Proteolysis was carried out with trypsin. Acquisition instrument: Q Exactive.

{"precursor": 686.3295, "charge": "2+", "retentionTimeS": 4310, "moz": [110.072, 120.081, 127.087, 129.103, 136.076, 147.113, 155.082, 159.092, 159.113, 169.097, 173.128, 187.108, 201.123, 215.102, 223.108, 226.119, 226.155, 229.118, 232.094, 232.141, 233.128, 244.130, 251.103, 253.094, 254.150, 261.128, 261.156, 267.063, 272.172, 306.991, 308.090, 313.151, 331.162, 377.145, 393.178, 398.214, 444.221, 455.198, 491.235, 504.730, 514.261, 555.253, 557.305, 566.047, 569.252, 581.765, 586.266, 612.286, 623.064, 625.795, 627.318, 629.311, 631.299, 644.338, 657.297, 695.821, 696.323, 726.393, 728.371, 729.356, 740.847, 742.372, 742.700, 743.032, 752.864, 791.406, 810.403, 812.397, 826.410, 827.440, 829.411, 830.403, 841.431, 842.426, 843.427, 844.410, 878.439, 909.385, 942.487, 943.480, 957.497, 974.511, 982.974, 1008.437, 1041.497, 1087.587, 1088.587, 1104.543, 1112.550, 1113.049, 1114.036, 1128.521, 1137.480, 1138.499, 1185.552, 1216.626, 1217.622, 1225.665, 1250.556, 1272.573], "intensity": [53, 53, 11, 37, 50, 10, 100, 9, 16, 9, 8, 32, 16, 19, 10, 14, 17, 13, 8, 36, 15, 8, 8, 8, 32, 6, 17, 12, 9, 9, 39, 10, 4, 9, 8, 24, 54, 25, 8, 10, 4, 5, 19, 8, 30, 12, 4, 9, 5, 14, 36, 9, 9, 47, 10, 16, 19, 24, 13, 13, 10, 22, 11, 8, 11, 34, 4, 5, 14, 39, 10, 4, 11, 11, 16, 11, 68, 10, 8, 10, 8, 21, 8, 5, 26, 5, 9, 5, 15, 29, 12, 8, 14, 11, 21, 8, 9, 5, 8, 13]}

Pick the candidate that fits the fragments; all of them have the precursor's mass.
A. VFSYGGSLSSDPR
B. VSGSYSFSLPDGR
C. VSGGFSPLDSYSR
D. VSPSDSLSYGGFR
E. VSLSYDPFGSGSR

VSGSYSFSLPDGR, candidate B.

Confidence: 99%
Fragment matches: immonium F = 120.08; immonium Y = 136.08; a2 = 159.11; b2-H2O = 169.10; b2 = 187.11; b3-H2O = 226.12; int. SGS = 232.09; y2 = 232.14; b3 = 244.13; b4-H2O = 313.15; b4 = 331.16; y4 = 444.22; y5 = 557.31; y6 = 644.34; y7 = 791.41; y8 = 878.44; y9 = 1041.50; y11 = 1185.55